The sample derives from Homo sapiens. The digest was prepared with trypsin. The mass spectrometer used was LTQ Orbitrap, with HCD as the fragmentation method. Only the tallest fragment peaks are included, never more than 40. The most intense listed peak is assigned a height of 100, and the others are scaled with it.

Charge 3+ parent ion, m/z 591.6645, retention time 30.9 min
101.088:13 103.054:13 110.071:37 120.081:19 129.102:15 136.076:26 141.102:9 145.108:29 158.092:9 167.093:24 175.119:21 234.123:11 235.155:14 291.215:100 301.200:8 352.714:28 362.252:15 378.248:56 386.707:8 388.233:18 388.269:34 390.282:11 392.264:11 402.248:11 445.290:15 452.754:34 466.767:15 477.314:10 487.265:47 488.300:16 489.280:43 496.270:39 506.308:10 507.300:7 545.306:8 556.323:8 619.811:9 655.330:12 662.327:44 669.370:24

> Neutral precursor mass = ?
Neutral mass: 1771.972 Da; formula: (m/z − 1.00728) × 3.

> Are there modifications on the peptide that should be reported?
Yes, as follows: an iTRAQ 4-plex tag on the N-terminus, an iTRAQ 4-plex tag on K2 and an iTRAQ 4-plex tag on K12.

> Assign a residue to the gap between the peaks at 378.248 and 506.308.
The peaks are 128.060 apart, matching glutamine (Q) with residue mass 128.059.

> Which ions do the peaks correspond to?
291.215 y1, 378.248 y2, 506.308 y3, 669.370 y4, 352.714 b4^2, 388.233 b5^2, 452.754 b6^2, 496.270 b7^2, 488.300 y3-H2O, 489.280 y3-NH3, 487.265 b7-H2O^2, 136.076 immonium Y, 145.108 intact tag

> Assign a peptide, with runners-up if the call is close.
(+144.10)-SK(+144.10)AEAESLYQSK(+144.10) 99%

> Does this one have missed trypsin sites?
1, after K2.